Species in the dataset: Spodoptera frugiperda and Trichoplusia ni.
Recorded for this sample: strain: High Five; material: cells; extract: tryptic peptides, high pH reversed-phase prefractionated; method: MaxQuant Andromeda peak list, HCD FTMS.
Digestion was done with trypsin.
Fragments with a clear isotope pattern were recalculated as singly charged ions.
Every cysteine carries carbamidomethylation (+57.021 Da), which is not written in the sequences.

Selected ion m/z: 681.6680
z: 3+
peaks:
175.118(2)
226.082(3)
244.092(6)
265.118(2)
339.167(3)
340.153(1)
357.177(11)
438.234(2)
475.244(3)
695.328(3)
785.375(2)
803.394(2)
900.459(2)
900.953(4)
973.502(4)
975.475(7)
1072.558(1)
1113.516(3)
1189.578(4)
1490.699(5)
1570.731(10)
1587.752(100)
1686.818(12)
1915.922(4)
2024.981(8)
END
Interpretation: QDLVPTAEVDQTRDNWR, confident
Mods: none | Formula: C86H135N27O31 | Calculated mass: 2041.9817 Da | Bonds covered: 9 of 16 | Source protein: Activator of 90 kDa heat shock protein ATPase homolog 1 (LOC113505311, A0A7E5WT38) | Location: 308-324 | Protein's organism: Trichoplusia ni
Peaks accounted for: 175.118: y1, 226.082: b2-H2O, 244.092: b2, 339.167: b3-H2O, 340.153: b3-NH3, 357.177: b3, 438.234: b4-H2O, 475.244: y3, 695.328: y11++, 785.375: y13-H2O++, 900.459: y15++, 900.953: y15++ 13C, 975.475: y7, 1189.578: y9, 1490.699: y12, 1570.731: y13-NH3, 1587.752: y13, 1686.818: y14